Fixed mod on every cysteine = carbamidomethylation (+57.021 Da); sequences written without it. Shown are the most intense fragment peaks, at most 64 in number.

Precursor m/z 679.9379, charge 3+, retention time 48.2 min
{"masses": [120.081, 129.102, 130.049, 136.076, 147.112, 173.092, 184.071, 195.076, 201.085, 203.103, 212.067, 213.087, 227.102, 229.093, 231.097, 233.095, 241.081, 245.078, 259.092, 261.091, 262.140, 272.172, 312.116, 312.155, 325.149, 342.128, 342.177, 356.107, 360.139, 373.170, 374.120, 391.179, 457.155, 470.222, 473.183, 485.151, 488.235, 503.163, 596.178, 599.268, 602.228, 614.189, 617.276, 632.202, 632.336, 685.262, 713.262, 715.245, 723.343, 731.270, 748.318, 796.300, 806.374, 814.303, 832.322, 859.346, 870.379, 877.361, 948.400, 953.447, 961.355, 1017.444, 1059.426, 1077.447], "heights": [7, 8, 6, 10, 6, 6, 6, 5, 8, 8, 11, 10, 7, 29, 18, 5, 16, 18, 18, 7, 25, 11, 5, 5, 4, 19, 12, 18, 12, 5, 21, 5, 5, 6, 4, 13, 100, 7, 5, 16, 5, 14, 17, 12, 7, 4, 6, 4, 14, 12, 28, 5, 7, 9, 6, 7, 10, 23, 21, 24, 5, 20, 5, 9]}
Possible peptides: {"EEDEEVTEEAEMEPEDK": 0.99}
Chemical formula: C81H124N18O41S; Monoisotopic mass: 2036.7892 Da; Mass error: +1.3 ppm; Intensity explained: 69%; Cleavages seen: 15 of 16; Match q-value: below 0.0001; Protein: Tubulin beta-1 chain (TUBB1, Q9H4B7); Organism: Homo sapiens; Neutral mass: 2036.792 Da; Peptide ends: one end was not made by the enzyme
Fragment assignments: 147.112 = y1 +K | 262.140 = y2 +D | 391.179 = y3 +E | 488.235 = y4 +P | 617.276 = y5 +E | 748.318 = y6 +M | 877.361 = y7 +E | 948.400 = y8 +A | 1077.447 = y9 +E | 259.092 = b2 +EE | 374.120 = b3 +D | 503.163 = b4 +E | 632.202 = b5 +E | 731.270 = b6 +V | 832.322 = b7 +T | 961.355 = b8 +E | 129.102 = y1-H2O | 373.170 = y3-H2O | 470.222 = y4-H2O | 599.268 = y5-H2O | 859.346 = y7-H2O | 1059.426 = y9-H2O | 241.081 = b2-H2O | 356.107 = b3-H2O | 485.151 = b4-H2O | 614.189 = b5-H2O | 713.262 = b6-H2O | 814.303 = b7-H2O | 231.097 = a2 | 173.092 = internal-EA-CO | 201.085 = internal-EA | 227.102 = internal-EP | 233.095 = internal-EM-CO | 245.078 = internal-ED | 261.091 = internal-EM | 342.128 = internal-PED | 360.139 = internal-TEE

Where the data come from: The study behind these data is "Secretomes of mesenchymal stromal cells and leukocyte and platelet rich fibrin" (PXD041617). This one is from Homo sapiens. Sample details: material: L-PRF conditioned medium; extract: conditioned medium, 3 kDa ultrafiltration. Protein digestion was performed with trypsin. MS2 spectra: HCD, acquired on LTQ Orbitrap Elite.